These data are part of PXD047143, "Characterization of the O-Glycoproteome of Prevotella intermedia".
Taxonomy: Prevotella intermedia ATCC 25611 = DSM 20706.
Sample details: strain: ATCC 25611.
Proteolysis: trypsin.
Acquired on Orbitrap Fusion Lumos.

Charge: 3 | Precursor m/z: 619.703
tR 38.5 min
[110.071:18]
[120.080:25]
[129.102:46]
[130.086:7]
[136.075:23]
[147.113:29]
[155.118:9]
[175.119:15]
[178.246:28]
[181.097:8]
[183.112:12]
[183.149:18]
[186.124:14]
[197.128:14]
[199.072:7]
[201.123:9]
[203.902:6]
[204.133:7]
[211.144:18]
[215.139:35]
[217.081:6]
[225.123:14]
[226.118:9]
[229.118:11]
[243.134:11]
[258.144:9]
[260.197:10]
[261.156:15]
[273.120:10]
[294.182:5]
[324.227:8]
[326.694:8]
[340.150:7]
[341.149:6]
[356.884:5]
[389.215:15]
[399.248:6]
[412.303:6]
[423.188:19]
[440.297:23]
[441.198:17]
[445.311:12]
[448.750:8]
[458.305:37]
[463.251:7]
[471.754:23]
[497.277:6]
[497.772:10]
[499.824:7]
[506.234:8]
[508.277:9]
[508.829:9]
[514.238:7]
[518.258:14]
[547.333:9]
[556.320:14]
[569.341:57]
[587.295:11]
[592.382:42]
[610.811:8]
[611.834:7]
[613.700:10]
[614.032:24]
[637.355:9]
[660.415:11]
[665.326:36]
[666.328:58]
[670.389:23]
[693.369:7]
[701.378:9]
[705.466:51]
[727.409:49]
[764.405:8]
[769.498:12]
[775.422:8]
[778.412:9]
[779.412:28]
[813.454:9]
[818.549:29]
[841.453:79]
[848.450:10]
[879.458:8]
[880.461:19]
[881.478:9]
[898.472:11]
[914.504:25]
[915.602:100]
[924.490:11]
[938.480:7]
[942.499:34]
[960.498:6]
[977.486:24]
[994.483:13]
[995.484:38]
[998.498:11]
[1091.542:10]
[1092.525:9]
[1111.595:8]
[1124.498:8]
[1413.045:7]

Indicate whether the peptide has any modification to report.
Yes, the following: carbamidomethylation on K14.

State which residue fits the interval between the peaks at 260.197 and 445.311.
The residue matching the gap of 185.114 is lysine (K) with carbamidomethylation, residue mass 185.116.

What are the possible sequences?
RVAIETGNTPLLFK(+57.02)LK
Posterior probability: 90%
Competing matches: none found

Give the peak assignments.
120.080,b2-NH3++
129.102,y1-H2O
130.086,y1-NH3
147.113,y1
183.149,PL-CO internal
211.144,PL internal
215.139,IE-CO internal
225.123,IE-H2O internal
243.134,IE internal
260.197,y2
273.120,TGN internal
324.227,PLL internal
326.694,b6-H2O++
412.303,a4
440.297,b4
445.311,y3
458.305,y7++
471.754,b9++
499.824,y8-H2O++
508.829,y8++
569.341,b5
592.382,y4
613.700,p-H2O+++
614.032,p-NH3+++
670.389,b6
705.466,y5
727.409,b7
769.498,PLLFK(+57.02)L internal
813.454,a8
818.549,y6
841.453,b8
914.504,a9
915.602,y7
924.490,b9-H2O
942.499,b9